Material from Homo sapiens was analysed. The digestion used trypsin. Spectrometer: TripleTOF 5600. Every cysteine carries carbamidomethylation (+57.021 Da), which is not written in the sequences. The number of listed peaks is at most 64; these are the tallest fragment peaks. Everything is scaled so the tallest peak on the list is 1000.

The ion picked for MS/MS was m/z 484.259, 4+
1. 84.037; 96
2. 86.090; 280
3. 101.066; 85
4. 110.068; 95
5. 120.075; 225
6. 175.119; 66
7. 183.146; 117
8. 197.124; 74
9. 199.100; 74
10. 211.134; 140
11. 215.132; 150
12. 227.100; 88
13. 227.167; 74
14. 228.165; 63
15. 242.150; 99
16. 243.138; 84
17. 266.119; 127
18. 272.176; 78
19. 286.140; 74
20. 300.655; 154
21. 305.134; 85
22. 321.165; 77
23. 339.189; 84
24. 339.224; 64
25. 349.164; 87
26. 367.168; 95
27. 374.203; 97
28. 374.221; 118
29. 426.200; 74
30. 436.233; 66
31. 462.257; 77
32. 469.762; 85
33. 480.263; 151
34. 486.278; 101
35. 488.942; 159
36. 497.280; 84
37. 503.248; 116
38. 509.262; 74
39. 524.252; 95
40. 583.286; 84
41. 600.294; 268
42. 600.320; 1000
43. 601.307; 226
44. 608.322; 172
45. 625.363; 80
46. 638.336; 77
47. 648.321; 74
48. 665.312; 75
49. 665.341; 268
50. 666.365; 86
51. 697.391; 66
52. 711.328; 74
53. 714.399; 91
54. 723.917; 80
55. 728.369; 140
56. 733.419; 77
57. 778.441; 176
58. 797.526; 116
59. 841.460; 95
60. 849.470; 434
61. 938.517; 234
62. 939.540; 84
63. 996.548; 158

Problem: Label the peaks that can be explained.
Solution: {"y1+": 175.12, "y3+": 374.22, "y4+": 503.25, "y5+": 600.32, "y5++": 300.66, "y6+": 728.37, "y7+": 841.46, "y8+": 938.52, "y8++": 469.76, "b3+": 367.17, "b4+": 480.26, "b5+": 608.32, "b6+": 665.34, "b7+": 778.44, "b8+": 849.47, "b9+": 996.55, "y5-NH3+": 583.29, "y6-NH3+": 711.33, "b3-H2O+": 349.16, "b4-H2O+": 462.26, "b6-NH3+": 648.32, "int. QPEA": 426.20, "int. FPLQ": 486.28, "H immonium": 110.07}

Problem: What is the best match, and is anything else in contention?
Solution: HQTLQGLAFPLQPEAQR
Conf.: near certain
Alternative assignments: none close